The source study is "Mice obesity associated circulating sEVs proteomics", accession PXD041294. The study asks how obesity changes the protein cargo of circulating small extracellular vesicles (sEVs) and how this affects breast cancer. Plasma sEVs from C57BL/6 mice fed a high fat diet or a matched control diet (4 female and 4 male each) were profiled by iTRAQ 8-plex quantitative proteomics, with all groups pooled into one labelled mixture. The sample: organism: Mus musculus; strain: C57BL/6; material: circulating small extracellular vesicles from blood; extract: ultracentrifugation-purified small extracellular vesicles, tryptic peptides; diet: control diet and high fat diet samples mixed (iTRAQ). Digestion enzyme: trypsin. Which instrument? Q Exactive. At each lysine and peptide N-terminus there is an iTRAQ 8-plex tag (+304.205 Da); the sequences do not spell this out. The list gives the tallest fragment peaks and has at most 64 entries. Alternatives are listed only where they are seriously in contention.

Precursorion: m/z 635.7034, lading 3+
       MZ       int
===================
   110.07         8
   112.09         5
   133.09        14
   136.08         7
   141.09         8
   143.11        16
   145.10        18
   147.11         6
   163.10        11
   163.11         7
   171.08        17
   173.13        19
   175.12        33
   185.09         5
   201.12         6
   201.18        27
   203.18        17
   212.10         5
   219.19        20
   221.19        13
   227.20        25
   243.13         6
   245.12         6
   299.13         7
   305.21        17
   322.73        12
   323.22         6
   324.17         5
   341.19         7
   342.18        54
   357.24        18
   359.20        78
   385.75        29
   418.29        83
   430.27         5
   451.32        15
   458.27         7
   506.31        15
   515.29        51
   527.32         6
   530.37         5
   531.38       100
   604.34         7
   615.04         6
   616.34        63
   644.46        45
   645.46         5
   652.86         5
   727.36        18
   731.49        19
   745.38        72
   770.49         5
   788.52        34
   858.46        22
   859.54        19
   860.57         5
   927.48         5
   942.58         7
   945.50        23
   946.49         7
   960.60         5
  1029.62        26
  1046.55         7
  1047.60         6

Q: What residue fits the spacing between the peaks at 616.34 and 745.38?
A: The residue matching the gap of 129.04 is glutamate (E), residue mass 129.04.

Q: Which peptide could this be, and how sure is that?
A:
1. LLISGATSLETGVPSR, probability 0.99

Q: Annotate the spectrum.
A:
* 112.09 = imm. R-NH3
* 173.13 = internal-IS-CO
* 175.12 = y1
* 185.09 = internal-PS
* 201.12 = internal-IS
* 243.13 = internal-LE
* 245.12 = y2-NH3
* 305.21 = tag ion
* 341.19 = y3-H2O
* 342.18 = y3-NH3
* 359.20 = y3
* 418.29 = b1
* 458.27 = y4
* 515.29 = y5
* 531.38 = b2
* 616.34 = y6
* 644.46 = b3
* 727.36 = y7-H2O
* 731.49 = b4
* 745.38 = y7
* 788.52 = b5
* 858.46 = y8
* 859.54 = b6
* 927.48 = y9-H2O
* 942.58 = b7-H2O
* 945.50 = y9
* 960.60 = b7
* 1029.62 = b8-H2O
* 1046.55 = y10

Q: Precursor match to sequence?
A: The deviation from the calculated m/z of 635.7035 is -0.1 ppm.

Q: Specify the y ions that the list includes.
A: y1, y3, y4, y5, y6, y7, y8, y9 and y10.

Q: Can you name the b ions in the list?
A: b1, b2, b3, b4, b5, b6 and b7.